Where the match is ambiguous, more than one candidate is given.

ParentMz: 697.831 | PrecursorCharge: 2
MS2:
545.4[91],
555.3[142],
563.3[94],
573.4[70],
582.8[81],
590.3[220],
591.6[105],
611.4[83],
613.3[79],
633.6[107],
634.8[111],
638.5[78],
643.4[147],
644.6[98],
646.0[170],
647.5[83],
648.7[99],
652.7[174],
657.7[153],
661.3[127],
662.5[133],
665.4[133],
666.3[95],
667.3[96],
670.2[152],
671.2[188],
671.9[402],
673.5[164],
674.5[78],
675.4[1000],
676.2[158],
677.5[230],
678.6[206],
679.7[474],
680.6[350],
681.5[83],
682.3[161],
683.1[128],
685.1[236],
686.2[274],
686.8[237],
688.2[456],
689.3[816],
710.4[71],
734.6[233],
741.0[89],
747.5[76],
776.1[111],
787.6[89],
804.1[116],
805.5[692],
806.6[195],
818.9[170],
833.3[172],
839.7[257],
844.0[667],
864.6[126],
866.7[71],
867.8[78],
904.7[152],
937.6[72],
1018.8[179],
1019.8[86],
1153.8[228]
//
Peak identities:
  647.5 y6
  734.6 y7 +S
  805.5 y8 +A
  904.7 y9 +V
  1018.8 y10 +N
  590.3 b6
  661.3 b7 +A
  573.4 b6-NH3
  643.4 b7-H2O
  689.3 prec-H2O^2
  806.6 y8+i
  1019.8 y10+i
Rank 1: FGTANVASANEDAK, 0.90
Modifications: none | Monoisotopic mass: 1393.6474 Da | Bond coverage: 5 of 13 | Residues the ladder does not order: F1-A4, A9-K14

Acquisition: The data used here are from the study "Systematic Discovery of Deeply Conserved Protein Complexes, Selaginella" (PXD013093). Organism of origin: Selaginella moellendorffii. Recorded for this sample: run type: fraction series; material: green tissue; extract: native protein extract, size exclusion chromatography; fraction: SEC fraction 04. The digest was prepared with trypsin. Data acquired on Orbitrap Fusion Lumos. MS2 resolution: low (0.5 m/z tolerance).